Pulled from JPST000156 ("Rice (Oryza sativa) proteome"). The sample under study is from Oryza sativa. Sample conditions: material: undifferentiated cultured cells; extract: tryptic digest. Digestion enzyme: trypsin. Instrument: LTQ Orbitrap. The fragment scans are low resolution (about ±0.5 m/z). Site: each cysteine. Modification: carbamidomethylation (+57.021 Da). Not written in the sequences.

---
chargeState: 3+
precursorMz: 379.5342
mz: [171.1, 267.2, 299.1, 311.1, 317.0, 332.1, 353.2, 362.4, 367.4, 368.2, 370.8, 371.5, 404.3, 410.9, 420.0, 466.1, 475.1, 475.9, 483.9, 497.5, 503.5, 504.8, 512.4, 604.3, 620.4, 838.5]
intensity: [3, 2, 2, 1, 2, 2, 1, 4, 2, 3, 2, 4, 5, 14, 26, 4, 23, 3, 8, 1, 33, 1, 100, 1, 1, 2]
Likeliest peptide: IGQPHTVPCK, confident, 99%
Modified residues: only the fixed ones; Theoretical neutral mass: 1135.5808 Da; Error: -0.0 ppm; Share of listed intensity explained: 92%
Fragment annotation:
mz,ion
404.3,y3
503.5,y4
604.3,y5
371.5,y6^2
838.5,y7
420.0,y7^2
483.9,y8^2
512.4,y9^2
171.1,b2
299.1,b3
367.4,b7^2
362.4,y6-H2O^2
410.9,y7-H2O^2
368.2,a4
475.1,y8-H2O^2 or y8-NH3^2